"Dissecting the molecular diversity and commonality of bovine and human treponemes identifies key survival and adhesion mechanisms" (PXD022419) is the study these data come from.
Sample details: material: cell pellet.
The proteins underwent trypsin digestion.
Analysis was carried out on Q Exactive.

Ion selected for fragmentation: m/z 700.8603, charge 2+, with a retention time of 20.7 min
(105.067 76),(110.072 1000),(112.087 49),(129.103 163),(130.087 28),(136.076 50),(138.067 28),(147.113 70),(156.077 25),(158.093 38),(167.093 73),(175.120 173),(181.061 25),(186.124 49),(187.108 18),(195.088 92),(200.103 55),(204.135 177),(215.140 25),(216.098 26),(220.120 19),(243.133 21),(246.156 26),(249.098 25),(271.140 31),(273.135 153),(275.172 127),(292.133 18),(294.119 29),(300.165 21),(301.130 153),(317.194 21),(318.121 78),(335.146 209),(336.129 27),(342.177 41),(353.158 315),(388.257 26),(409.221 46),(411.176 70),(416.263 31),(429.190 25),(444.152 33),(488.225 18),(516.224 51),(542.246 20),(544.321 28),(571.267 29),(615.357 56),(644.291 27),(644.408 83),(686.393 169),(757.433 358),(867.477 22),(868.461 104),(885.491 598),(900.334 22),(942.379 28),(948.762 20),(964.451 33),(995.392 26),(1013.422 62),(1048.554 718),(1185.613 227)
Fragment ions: 110.072 = immonium H, 112.087 = immonium R-NH3, 136.076 = immonium Y, 158.093 = y1-NH3, 175.120 = y1, 200.103 = internal-QA, 216.098 = b2, 246.156 = y2, 271.140 = internal-QAA, 273.135 = internal-HY-CO, 300.165 = y3-NH3, 301.130 = internal-HY, 317.194 = y3, 335.146 = b3-H2O, 336.129 = b3-NH3, 342.177 = internal-QAAA, 353.158 = b3, 416.263 = y4, 429.190 = internal-QHY, 488.225 = a4, 516.224 = b4, 544.321 = y5, 615.357 = y6, 686.393 = y7, 757.433 = y8, 868.461 = y9-NH3, 885.491 = y9, 1048.554 = y10, 1185.613 = y11
Candidate sequences:
1) SQHYQAAAQVAAR - 0.99
Modifications: none; Error: +7.4 ppm; Share of listed intensity explained: 74%; Bond coverage: 11 of 12; Neutral mass: 1399.706 Da; Order not shown by the fragments: S1-Q2